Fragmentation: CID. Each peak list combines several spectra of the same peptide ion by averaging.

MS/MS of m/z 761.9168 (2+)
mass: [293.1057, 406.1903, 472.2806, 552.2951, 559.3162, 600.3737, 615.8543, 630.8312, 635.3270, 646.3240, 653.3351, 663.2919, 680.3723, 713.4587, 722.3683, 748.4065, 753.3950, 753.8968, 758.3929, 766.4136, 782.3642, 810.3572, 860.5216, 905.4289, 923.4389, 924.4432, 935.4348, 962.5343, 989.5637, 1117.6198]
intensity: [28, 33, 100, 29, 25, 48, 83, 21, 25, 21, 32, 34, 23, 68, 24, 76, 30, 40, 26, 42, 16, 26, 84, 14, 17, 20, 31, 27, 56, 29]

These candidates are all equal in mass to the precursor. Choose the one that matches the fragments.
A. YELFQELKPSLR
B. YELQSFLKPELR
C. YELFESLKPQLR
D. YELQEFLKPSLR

D, which is YELQEFLKPSLR. Matched ions (b and y): 11 for A, 7 for B, 6 for C and 14 for D.

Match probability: 99%
What each peak is: 293.1057 = b2, 406.1903 = b3, 472.2806 = y4, 559.3162 = y9²⁺, 600.3737 = y5, 615.8543 = y10²⁺, 663.2919 = b5, 680.3723 = y11²⁺, 713.4587 = y6, 753.3950 = prec-NH3²⁺, 753.8968 = prec-NH3²⁺ iso1, 782.3642 = a6, 810.3572 = b6, 860.5216 = y7, 905.4289 = b7-H2O, 923.4389 = b7, 924.4432 = b7 iso1, 989.5637 = y8, 1117.6198 = y9